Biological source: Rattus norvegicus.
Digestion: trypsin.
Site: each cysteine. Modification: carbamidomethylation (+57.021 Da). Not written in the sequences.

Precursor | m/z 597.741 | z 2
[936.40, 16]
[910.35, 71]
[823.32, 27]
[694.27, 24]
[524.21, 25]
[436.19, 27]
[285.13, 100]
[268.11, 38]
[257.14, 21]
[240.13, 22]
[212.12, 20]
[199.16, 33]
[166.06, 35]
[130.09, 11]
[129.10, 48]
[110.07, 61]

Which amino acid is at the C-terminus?
K, lysine.

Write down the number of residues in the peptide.
9 residues.

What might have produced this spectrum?
FHSQ(+0.98)EECEK 0.98

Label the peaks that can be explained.
  436.19 y3
  694.27 y5
  823.32 y6
  910.35 y7
  524.21 y8^2
  285.13 b2
  129.10 y1-H2O
  130.09 y1-NH3
  257.14 a2
  110.07 immonium H

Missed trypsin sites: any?
Missed cleavages: none.

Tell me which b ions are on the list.
b2.

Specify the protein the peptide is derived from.
Collagen alpha-3(VI) chain (Col6a3, A0A8I6AHL9), residues 3300 to 3308.

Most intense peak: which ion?
m/z 285.13 is identified as b2, representing the first 2 residues (FH), charge 1+.